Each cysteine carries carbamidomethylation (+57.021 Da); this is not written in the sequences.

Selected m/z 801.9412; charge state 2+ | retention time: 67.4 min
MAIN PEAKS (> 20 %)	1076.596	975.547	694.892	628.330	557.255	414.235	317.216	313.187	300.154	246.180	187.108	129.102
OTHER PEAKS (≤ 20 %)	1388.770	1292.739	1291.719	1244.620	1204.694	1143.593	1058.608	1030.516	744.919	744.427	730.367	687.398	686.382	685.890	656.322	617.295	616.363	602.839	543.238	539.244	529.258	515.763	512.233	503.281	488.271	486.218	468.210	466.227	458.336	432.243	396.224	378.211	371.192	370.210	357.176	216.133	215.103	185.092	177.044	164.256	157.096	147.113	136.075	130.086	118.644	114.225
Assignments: [(129.102, "y1-H2O"), (130.086, "y1-NH3"), (136.075, "imm(Y)"), (147.113, "y1"), (157.096, "internal-PS-CO"), (185.092, "internal-PS"), (187.108, "a2"), (215.103, "b2"), (216.133, "internal-SK"), (246.180, "y2"), (313.187, "internal-PSK"), (414.235, "internal-PSKT"), (458.336, "y4"), (488.271, "y9 2+"), (617.295, "internal-PAYGEV"), (628.330, "b6"), (685.890, "y13-H2O 2+"), (686.382, "y13-NH3 2+"), (694.892, "y13 2+"), (744.427, "y14 2+"), (975.547, "y9"), (1076.596, "y10"), (1204.694, "y11"), (1244.620, "b12"), (1291.719, "y12"), (1388.770, "y13")]
Putative peptide: DVPSKTPAYGEVLVK, firm
Modified residues: none | Explained intensity: 64% | Backbone bonds with an ion: 10 of 14 | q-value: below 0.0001 | Protein match: Oxidoreductase (BATR1942_07305, A0ABN3Z8R7) | Species: Bacillus atrophaeus | Measured neutral mass: 1601.868 Da | Order not shown by the fragments: P7-E11

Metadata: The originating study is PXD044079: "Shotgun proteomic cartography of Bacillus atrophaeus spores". The analysed material came from Bacillus atrophaeus ATCC 9372. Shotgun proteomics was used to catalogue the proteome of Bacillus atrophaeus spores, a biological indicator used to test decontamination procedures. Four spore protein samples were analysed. Recorded for this sample: strain: ATCC 9372; material: spores; extract: SDS-PAGE single band, trypsin digest. Cleaved with trypsin. Measured on Q Exactive HF.